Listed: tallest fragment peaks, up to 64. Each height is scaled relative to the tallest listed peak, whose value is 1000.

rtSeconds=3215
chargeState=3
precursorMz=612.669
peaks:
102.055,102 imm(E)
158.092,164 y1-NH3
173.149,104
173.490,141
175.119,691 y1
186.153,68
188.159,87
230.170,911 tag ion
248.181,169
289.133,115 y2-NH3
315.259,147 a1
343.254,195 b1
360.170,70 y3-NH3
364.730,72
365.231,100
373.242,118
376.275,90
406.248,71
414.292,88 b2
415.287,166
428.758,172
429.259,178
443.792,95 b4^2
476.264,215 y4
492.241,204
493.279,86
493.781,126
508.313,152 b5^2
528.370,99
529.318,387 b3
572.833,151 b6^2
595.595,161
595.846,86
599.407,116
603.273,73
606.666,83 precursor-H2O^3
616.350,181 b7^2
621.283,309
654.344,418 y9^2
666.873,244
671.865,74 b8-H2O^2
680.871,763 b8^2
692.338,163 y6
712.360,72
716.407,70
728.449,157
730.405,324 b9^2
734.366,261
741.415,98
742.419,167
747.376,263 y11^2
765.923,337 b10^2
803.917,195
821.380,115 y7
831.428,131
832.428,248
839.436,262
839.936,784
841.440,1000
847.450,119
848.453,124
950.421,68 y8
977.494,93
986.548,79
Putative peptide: (tmt)-LADK(tmt)EESEVAMR
Match confidence: 99%
Could also be: none close
Calculated mass: 1834.9864 Da; Intensity explained: 48%; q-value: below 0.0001; Precursor neutral mass: 1834.985 Da

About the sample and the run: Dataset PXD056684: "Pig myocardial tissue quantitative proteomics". In terms of species, the sample is from Sus scrofa domesticus. Conditions of this sample: strain: Large White; material: myocardial tissue. The protein sample was treated with trypsin for digestion. Instrument used: Orbitrap Fusion. Fragmentation used: HCD.